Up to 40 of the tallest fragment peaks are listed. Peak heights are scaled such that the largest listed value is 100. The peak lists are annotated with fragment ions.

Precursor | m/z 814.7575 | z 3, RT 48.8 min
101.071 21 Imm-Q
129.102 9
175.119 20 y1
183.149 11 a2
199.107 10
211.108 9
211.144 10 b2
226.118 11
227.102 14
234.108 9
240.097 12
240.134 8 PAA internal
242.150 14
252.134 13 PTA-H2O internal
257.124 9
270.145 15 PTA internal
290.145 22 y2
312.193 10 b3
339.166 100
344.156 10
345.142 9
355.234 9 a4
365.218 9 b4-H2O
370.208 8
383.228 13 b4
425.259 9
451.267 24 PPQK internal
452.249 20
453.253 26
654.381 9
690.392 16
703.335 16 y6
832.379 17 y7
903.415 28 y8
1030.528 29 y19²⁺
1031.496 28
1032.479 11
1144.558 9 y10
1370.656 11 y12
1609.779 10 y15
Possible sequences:
- LPTAPPQKPAAPEIQAEANIDDR [near certain]
Modified residues: none
Chemical formula: C106H172N30O36
Error: -1.8 ppm
Bonds covered: 11 of 22
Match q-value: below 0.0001
Residues whose order the peaks leave open: L1-P2, P5-K8, P9-A11, P12-E13, I14-Q15, A18-D21

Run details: Biological source: Drosophila melanogaster. Proteolysis: trypsin. The peptide ions were fragmented by HCD; the mass spectrometer was Q Exactive.